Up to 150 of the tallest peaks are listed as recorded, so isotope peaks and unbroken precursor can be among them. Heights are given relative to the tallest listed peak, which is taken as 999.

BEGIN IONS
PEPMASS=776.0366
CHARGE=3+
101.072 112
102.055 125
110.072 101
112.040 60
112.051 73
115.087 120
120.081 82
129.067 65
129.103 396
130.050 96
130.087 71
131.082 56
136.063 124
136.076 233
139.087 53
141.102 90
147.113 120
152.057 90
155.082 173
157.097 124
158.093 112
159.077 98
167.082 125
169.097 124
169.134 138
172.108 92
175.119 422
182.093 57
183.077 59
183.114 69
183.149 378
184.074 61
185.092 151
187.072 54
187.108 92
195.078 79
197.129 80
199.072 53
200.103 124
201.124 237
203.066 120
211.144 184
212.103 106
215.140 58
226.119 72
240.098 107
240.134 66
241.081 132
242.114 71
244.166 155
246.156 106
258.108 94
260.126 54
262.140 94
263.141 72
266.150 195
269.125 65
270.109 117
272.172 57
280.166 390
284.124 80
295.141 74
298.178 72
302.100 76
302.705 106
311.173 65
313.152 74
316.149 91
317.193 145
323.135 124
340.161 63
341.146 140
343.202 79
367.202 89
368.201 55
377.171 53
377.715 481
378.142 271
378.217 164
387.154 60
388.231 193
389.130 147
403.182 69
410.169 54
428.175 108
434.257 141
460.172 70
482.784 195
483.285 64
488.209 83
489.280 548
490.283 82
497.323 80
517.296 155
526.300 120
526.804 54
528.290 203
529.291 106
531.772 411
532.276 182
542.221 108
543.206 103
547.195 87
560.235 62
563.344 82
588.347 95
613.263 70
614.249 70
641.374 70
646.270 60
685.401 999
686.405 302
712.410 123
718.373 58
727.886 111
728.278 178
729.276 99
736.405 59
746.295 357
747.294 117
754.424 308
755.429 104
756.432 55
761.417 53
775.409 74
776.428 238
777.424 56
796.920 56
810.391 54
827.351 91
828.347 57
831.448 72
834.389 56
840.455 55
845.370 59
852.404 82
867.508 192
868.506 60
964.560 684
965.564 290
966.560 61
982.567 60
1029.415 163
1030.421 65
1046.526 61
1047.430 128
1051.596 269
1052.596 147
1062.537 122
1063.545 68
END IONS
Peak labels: [(175.119, "y1 +R"), (754.424, "b7"), (377.715, "b7^2"), (964.560, "b9 +PL"), (482.784, "b9^2"), (1051.596, "b10 +S"), (526.300, "b10^2"), (158.093, "y1-17"), (212.103, "b2-18"), (736.405, "b7-18"), (517.296, "b10-18^2"), (101.072, "Q immonium"), (102.055, "E immonium"), (378.217, "b7^2+i"), (483.285, "b9^2+i"), (526.804, "b10^2+i"), (755.429, "b7+i"), (756.432, "b7+2i"), (965.564, "b9+i"), (966.560, "b9+2i"), (1052.596, "b10+i")]
Putative peptide: TQSAIPRPLSEIS(+79.97)PT(+79.97)EQRR (tentative)

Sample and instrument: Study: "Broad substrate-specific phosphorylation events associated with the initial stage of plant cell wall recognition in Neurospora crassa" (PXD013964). Species of origin: Neurospora crassa. Experimental condition: strain: FGSC 2489; genotype: wild type; medium: Vogel's salts, pre-grown on 2% sucrose; treatment: D-xylose; dose: 2 mM; time: 2 minute; extract: IMAC phosphopeptide enrichment. Proteolysis: trypsin. Measurements were performed with Q Exactive as the instrument.